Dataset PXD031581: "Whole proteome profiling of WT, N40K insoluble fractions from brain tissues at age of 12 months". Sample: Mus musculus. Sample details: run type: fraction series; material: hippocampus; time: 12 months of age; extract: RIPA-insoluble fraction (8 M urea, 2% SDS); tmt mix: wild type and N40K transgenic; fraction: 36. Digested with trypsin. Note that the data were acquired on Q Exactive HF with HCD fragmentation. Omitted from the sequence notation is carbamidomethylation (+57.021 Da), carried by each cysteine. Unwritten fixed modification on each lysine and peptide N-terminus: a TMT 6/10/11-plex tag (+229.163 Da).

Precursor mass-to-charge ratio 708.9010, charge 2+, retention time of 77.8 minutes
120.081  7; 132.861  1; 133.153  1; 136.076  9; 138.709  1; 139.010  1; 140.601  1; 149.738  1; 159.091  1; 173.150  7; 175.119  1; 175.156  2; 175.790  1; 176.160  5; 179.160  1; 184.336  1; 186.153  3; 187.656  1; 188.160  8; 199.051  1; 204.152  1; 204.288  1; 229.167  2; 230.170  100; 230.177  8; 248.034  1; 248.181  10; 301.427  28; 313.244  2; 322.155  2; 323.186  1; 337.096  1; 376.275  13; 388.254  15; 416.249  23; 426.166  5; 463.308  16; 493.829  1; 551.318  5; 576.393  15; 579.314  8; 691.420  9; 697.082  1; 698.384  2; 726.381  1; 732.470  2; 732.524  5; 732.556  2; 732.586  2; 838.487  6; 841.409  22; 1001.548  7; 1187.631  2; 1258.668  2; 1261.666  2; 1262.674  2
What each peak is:
  376.275 y1 +K
  463.308 y2 +S
  576.393 y3 +L
  691.420 y4 +D
  838.487 y5 +F
  1001.548 y6 +Y
  416.249 b1 +W
  579.314 b2 +Y
  726.381 b3 +F
  841.409 b4 +D
  388.254 a1
  551.318 a2
  698.384 a3
  426.166 int YFD
  120.081 imm. F
  136.076 imm. Y
  159.091 imm. W
  230.170 tag ion
Candidate sequences: {"WYFDLSK": "99%"}
Modifications: only the fixed ones
Calculated mass: 1415.7855 Da
Error: +1.4 ppm
Intensity explained: 69%
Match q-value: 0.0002
Neutral mass: 1415.787 Da